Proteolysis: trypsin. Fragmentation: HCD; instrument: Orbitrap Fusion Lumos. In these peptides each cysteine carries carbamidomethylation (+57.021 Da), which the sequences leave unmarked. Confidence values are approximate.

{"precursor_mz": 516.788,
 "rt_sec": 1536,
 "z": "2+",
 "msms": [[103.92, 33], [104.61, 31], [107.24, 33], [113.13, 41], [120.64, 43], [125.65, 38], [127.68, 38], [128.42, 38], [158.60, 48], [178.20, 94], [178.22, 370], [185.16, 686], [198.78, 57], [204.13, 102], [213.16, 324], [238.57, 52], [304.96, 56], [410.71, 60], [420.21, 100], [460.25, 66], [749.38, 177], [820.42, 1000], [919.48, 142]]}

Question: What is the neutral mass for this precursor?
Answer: 1031.561 Da = 2 × (m/z − 1.00728).

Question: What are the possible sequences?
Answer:
* LVASK[+114.0429]TDGK, 99%

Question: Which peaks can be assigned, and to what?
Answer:
  185.16 a2
  204.13 y2
  213.16 b2
  410.71 y7^2
  420.21 y4
  460.25 y8^2
  749.38 y6
  820.42 y7
  919.48 y8

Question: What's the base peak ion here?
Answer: For m/z 820.42, the assignment is y7: the last 7 residues (ASKTDGK), charge 1+.

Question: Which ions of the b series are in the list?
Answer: b2.